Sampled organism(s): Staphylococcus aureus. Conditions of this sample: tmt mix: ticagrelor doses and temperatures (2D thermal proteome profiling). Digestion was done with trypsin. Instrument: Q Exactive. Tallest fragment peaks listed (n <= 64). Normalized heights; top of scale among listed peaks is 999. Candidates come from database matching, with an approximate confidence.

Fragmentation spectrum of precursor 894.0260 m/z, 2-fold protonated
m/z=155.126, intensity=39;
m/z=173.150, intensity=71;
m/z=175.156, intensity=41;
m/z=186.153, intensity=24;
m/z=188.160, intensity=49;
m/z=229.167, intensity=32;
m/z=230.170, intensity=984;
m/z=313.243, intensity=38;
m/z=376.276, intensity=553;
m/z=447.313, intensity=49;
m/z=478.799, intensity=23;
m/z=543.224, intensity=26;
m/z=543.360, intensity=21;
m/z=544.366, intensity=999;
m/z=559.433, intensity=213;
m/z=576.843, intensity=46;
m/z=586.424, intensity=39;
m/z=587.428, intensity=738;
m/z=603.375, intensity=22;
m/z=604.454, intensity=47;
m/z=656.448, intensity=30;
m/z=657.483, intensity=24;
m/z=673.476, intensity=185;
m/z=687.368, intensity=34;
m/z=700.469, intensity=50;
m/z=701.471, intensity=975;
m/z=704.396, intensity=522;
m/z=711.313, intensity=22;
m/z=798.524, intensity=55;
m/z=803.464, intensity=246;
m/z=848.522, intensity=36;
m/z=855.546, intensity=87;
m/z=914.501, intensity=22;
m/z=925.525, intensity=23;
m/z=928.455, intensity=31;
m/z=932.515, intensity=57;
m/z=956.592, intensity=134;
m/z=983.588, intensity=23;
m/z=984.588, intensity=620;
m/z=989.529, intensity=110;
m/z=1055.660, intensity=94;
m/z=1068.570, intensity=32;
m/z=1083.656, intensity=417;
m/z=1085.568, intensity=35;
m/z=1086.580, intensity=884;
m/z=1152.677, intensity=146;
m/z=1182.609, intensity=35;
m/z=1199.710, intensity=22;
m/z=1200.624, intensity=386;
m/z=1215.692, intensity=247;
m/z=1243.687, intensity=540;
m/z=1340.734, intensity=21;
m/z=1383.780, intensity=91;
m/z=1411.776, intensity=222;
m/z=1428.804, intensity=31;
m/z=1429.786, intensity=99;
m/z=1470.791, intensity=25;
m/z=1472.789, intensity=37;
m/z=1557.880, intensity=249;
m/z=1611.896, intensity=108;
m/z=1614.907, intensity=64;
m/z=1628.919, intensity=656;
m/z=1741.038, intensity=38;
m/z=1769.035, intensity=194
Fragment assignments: 376.276 is y1, 447.313 is y2, 544.366 is y3, 704.396 is y4, 803.464 is y5, 932.515 is y6, 989.529 is y7, 1086.580 is y8, 1200.624 is y9, 587.428 is b1, 701.471 is b2, 798.524 is b3, 855.546 is b4, 984.588 is b5, 1083.656 is b6, 1243.687 is b7, 1340.734 is b8, 1411.776 is b9, 687.368 is y4-NH3, 914.501 is y6-H2O, 1068.570 is y8-H2O, 1182.609 is y9-H2O, 559.433 is a1, 673.476 is a2, 956.592 is a5, 1055.660 is a6, 1215.692 is a7, 1383.780 is a9, 543.224 is int PGEVC[Carbamidomethyl], 230.170 is tag ion
ID: [TMT6plex]-K[TMT6plex]NPGEVC[Carbamidomethyl]PAK[TMT6plex] [almost certain]
Elemental formula: C70[13C]12H138N17[15N]3O21S
Calculated monoisotopic mass: 1786.0380 Da
Error: -0.3 ppm
Protein: Alkyl hydroperoxide reductase C (ahpC, P0A0B5)
Protein positions: 162-171
Protein's organism: Staphylococcus aureus
Precursor neutral mass: 1786.037 Da
Order taken from the database: none